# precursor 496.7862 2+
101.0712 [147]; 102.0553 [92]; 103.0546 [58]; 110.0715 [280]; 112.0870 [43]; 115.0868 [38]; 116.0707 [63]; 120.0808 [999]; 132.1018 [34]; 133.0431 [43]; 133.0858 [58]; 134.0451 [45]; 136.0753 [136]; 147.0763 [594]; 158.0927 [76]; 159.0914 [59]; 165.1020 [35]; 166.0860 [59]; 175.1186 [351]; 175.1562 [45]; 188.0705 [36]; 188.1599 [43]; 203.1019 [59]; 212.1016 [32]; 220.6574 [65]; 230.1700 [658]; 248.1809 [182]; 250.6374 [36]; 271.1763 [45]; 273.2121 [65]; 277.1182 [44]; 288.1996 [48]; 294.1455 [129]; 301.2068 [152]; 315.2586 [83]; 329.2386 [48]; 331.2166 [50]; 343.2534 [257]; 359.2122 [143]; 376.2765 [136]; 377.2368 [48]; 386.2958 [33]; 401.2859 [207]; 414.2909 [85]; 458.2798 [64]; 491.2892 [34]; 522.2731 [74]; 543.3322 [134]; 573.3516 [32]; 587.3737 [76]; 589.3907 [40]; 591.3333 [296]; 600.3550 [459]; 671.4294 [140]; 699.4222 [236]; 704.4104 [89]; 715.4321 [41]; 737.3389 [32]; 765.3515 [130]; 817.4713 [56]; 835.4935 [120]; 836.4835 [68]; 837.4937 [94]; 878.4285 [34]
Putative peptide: (tmt)-ALEGVFQ
Estimated confidence: 0.99
Formula: C43[13C]4H74N9[15N]O13
Cleavages seen: 6 of 6
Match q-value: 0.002
Measured neutral mass: 991.558 Da
Peptide ends: one end was not made by the enzyme
Order taken from the database: none
Marked peaks: {"120.0808": "immonium F", "230.1700": "tag ion", "147.0763": "y1", "600.3550": "b4", "699.4222": "b5", "301.2068": "b1", "101.0712": "immonium Q", "671.4294": "a5", "543.3322": "b3", "294.1455": "y2", "102.0553": "immonium E", "414.2909": "b2", "273.2121": "a1", "277.1182": "y2-NH3", "386.2958": "a2"}

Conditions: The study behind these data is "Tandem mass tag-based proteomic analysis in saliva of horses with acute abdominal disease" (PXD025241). In terms of species, the sample is from Equus caballus. Saliva collected by Salivette; acetone precipitation, DTT reduction, iodoacetamide alkylation, trypsin digestion, TMT 6-plex labelling with pooled internal standard; nano-LC (UltiMate 3000 RSLCnano) with Q Exactive Plus MS/MS. Sample conditions: material: saliva; mixed conditions: acute abdominal disease and healthy horses with pooled internal standard. Proteins were proteolysed with trypsin. The data come from Q Exactive Plus.